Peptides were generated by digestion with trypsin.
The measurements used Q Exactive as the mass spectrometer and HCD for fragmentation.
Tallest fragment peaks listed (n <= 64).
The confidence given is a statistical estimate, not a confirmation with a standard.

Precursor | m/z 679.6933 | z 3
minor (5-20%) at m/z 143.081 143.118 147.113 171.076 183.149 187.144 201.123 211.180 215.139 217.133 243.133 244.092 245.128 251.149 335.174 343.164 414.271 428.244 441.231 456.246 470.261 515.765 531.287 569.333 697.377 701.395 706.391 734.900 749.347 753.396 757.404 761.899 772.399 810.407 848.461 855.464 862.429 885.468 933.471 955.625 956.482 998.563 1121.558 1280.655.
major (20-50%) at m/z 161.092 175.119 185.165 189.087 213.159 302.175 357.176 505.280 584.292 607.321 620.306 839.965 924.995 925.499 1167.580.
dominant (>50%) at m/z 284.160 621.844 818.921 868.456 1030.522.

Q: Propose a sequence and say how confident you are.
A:
1. STLVNELLHPALEN(deam)GLGMK | 99%

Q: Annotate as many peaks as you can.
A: 1030.522 y10; 818.921 y15++; 284.160 b3-H2O; 868.456 y16++; 925.499 y17++ isotope; 185.165 int. LV-CO; 189.087 b2; 924.995 y17++; 505.280 y5; 584.292 y11++; 1167.580 y11; 357.176 int. NEL; 161.092 a2; 620.306 y6; 213.159 int. LV; 215.139 int. TL; 171.076 b2-H2O; 862.429 y8; 243.133 int. EL; 244.092 int. NE; 515.765 y10++; 761.899 y14++; 147.113 y1; 697.377 y13++; 187.144 int. TL-CO; 470.261 int. NELL; 749.347 y7; 335.174 y3; 456.246 int. LVNE; 933.471 y9; 757.404 b7; 1280.655 y12; 251.149 int. LH; 810.407 y15-NH3++

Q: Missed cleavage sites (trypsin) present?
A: Missed sites: 0.

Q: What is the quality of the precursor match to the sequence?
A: Since the calculated m/z is 679.6944, the error works out to -1.5 ppm.

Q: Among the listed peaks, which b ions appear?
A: b2 and b7.